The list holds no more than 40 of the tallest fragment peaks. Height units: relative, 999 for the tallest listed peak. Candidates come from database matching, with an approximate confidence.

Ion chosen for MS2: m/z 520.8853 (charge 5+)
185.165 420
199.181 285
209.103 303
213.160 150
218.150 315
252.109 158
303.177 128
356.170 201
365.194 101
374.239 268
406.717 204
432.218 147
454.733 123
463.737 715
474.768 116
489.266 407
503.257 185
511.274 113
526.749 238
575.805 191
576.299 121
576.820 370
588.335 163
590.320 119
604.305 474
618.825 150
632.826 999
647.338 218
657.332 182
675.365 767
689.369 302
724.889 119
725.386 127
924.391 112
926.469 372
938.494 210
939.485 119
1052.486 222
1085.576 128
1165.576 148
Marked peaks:
y2 +AK: 218.15
y4 +GV: 374.24
y5 +N[+0.9840]: 489.27
y6 +V: 588.34
y7 +S: 675.37
y8^2 +H: 406.72
y10 +GG: 926.47
y10^2: 463.74
y12^2 +II: 576.82
b2 +IV: 213.16
b8^2: 474.77
b10^2 +MA: 575.81
b11^2 +N: 632.83
b12^2 +L: 689.37
b13^2 +A: 724.89
y10-18^2: 454.73
y11-18^2: 511.27
a2: 185.17
internal GGH: 252.11
internal IGGH: 365.19
b13^2 iso1: 725.39
Ranking:
#1 IVKDNQIHMANLAIIGGHSVN[+0.9840]GVAK (firm)
Mods: deamidation on N21
Calculated mass: 2599.3904 Da
Intensity explained: 64%
Bond coverage: 13 of 24
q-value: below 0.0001
Protein match: Alpha-1,4 glucan phosphorylase (IGS65_001035, A0AAX1K3M9)
Position in protein: 401-425
Precursor neutral mass: 2599.390 Da

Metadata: Taxonomy: Streptococcus mutans serotype C. Sample conditions: material: cytoplasmic membrane; medium: Terleckyj defined medium; genotype: wild type. The enzyme used for digestion was trypsin. Instrument | Q Exactive HF.